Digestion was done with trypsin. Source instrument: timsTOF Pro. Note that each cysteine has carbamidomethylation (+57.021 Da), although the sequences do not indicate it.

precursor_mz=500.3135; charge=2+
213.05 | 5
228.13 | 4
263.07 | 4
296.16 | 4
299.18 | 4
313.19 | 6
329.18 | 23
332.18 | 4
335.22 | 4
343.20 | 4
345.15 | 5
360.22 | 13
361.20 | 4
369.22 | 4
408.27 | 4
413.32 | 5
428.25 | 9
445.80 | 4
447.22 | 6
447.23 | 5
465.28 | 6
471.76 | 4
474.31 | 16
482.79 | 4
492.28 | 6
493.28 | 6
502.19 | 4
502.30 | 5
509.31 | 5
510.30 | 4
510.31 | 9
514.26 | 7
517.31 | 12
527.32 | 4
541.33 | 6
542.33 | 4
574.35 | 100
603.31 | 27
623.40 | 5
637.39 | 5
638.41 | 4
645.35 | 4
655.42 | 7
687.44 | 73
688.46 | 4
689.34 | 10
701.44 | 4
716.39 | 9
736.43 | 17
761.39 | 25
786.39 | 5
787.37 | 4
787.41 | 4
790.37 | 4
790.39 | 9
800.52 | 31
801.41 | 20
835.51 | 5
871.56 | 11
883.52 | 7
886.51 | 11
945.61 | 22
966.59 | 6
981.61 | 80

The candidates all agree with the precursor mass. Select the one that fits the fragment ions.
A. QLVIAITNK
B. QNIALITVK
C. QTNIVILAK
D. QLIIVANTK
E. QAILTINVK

Best fit: E

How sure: very strong, 99%
Annotation: b3-NH3 (296.16) | b3 (313.19) | internal TIN (329.18) | y6-H2O²⁺ (335.22) | y3-NH3 (343.20) | y3 (360.22) | internal TINV (428.25) | b5-H2O (509.31) | b5 (527.32) | y5 (574.35) | y6 (687.44) | b7-H2O (736.43) | y7 (800.52) | b8-H2O (835.51) | y8 (871.56)